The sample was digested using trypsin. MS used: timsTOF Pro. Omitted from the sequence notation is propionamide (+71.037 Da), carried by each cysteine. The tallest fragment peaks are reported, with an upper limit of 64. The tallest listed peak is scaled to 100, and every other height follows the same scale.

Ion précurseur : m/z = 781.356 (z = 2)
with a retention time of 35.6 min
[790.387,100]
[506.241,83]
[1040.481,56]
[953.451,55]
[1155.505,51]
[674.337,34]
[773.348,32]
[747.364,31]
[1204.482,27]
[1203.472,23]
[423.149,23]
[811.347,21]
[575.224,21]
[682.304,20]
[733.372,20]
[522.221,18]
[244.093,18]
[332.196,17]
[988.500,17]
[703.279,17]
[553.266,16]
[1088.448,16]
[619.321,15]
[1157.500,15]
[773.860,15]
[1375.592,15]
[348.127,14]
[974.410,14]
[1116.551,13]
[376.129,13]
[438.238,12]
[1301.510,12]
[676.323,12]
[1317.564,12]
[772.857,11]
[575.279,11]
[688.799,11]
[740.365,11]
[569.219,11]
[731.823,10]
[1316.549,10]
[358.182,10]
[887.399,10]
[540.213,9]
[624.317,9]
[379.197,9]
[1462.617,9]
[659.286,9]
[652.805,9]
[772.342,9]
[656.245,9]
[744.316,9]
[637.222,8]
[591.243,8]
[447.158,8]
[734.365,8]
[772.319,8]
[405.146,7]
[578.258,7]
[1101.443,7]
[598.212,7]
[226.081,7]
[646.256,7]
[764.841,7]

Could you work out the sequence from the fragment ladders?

The precursor at m/z 781.356 with charge 2+ has a neutral mass of 1560.697 Da.

y ladder, starting at 19.018 for water plus a proton, read from the C-terminus:
y(n) 332.196: +313.178 = an unresolved gap
y(n) 506.241: +174.045 = C(+71.04)
y(n) 619.321: +113.080 = L/I
y(n) 733.372: +114.051 = N
y(n) 790.387: +57.015 = G
y(n) 953.451: +163.064 = Y
y(n) 1040.481: +87.030 = S
y(n) 1155.505: +115.024 = D
y(n) 1375.592: +220.087 = tentatively G + Y, order unknown
y(n) 1462.617: +87.025 = S
What remains between the final y ion and the whole peptide (MH+)? 99.09 = V

We read the b series from the N-terminus, starting from a proton (1.007):
b(n) 522.221: +521.214 = an unresolved gap
b(n) 772.319: +250.098 = tentatively S + Y, order unknown

That gives VS[220.087 Da]DSYGNLC[313.178 Da]; these steps do not settle the rest. Any L could be I.

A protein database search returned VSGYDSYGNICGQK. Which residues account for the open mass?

The gap of 220.087 is GY, calculated 220.085.
The gap of 313.178 is GQK, calculated 313.175.
Total: 1560.688 Da calculated, 1560.697 Da from the precursor.

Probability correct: 0.99
Explained peaks:
m/z 332.196: y3
m/z 506.241: y4
m/z 619.321: y5
m/z 733.372: y6
m/z 790.387: y7
m/z 953.451: y8
m/z 1040.481: y9
m/z 1155.505: y10
m/z 578.258: y10(2+)
m/z 1375.592: y12
m/z 1462.617: y13
m/z 731.823: y13(2+)
m/z 522.221: b5
m/z 772.319: b7
m/z 773.348: y7-NH3
m/z 591.243: b6-H2O
m/z 744.316: a7
m/z 772.342: precursor-H2O(2+)
m/z 423.149: int(SGYD)